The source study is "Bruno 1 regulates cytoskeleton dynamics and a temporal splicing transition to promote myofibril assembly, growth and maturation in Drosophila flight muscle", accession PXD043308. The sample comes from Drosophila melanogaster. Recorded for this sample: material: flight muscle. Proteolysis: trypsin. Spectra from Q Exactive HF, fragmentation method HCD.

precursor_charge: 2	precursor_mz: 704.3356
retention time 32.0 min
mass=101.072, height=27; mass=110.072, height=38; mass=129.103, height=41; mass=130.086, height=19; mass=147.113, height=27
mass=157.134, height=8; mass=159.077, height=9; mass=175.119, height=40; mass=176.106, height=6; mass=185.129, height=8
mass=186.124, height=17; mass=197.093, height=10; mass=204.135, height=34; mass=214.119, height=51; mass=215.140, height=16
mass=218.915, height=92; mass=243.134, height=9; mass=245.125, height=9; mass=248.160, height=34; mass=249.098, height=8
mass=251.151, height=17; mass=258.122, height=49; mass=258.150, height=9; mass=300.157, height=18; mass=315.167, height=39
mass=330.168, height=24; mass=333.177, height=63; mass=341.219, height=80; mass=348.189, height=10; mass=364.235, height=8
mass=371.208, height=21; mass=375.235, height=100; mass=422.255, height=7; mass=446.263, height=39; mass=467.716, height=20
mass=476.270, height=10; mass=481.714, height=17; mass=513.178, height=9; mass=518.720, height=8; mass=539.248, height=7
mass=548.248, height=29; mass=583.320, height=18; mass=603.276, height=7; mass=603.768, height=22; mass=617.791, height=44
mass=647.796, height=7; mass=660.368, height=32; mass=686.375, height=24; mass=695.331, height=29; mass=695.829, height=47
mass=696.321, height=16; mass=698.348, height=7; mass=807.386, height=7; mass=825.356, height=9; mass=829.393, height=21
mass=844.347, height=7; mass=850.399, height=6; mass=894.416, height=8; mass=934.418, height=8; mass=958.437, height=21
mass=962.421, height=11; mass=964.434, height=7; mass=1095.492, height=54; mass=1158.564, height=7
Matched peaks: y1 +K 147.113 | y2 +G 204.135 | y3 +E 333.177 | y4 +L 446.263 | y5 +H 583.320 | y6 +D 698.348 | y7 +M 829.393 | y8 +E 958.437 | y9 +H 1095.492 | y9++ 548.248 | y11++ +AQ 647.796 | b2 +IA 185.129 | b7 825.356 | b8 +H 962.421 | b8++ 481.714 | y1-H2O 129.103 | y1-NH3 130.086 | y2-H2O 186.124 | y3-H2O 315.167 | y9-H2O++ 539.248 | y10-H2O++ 603.276 | y10-NH3++ 603.768 | a2 157.134 | a8 934.418 | precursor-H2O++ 695.331 | precursor-NH3++ 695.829 | int(LEG) 300.157 | int(HEMD) 513.178 | Imm-Q 101.072 | Imm-H 110.072
Interpretation: IAQHEMDHLEGK [99%]
PTMs: none; Precursor error: -3.3 ppm; Explained intensity: 47%; Protein's organism: Drosophila melanogaster; Stretches of unproven order: none